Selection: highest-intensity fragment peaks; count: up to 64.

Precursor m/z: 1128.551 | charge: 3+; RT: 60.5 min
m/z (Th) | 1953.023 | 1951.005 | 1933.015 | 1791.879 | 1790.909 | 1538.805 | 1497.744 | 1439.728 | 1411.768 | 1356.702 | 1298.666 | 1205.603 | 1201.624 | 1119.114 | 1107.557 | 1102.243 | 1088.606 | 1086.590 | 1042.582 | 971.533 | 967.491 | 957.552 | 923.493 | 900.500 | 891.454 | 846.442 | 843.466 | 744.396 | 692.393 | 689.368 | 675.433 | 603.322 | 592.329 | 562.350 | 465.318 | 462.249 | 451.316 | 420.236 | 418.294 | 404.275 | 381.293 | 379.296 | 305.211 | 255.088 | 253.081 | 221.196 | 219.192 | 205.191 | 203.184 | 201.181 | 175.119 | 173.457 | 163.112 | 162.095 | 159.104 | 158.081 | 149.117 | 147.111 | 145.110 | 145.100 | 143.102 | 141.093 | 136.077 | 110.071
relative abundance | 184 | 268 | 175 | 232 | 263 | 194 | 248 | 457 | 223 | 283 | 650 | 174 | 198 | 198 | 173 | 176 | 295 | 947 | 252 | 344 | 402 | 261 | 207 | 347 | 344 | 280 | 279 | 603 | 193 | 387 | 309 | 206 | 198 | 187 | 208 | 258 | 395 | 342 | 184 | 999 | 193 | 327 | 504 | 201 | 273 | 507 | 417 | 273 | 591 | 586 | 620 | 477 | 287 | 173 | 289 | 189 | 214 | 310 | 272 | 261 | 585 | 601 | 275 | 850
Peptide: [+304.2054]-VTGLTEGNEYEFHVM[+15.9949]AENAAGVGPASGISR - fairly high, 90%
Modifications: an iTRAQ 8-plex tag on the N-terminus and oxidation on M15; Elemental formula: C138[13C]7H227N40[15N]O50S; Calculated mass: 3382.6406 Da; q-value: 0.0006; Residues whose order the peaks leave open: T2-G3, T5-E11, F12-H13, V14-M15, A16-N18, G23-S29
Assigned peaks:
m/z 175.119: y1 +R
m/z 744.396: y8
m/z 843.466: y9 +V
m/z 900.500: y10 +G
m/z 971.533: y11 +A
m/z 1042.582: y12 +A
m/z 1356.702: y15 +AEN
m/z 404.275: b1 +[+304.2054]-V
m/z 562.350: b3 +TG
m/z 675.433: b4 +L
m/z 1497.744: b11
m/z 891.454: b13^2 +FH
m/z 1439.728: y16-CH4SO
m/z 1538.805: y17-CH4SO
m/z 110.071: imm(H)
m/z 136.077: imm(Y)
m/z 305.211: whole tag

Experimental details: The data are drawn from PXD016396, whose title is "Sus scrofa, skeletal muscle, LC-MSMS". Source species: Sus scrofa domesticus. Conditions of this sample: run type: fraction series; strain: Duroc x Landrace x Large White crossbred; material: longissimus dorsi skeletal muscle; multiplexed diets: control (1.31% lysine), lysine deficiency (0.83% lysine), lysine rescue, pooled reference; fraction: 14. The digesting enzyme was trypsin. The peptide ions were fragmented by HCD; the mass spectrometer was Orbitrap Fusion.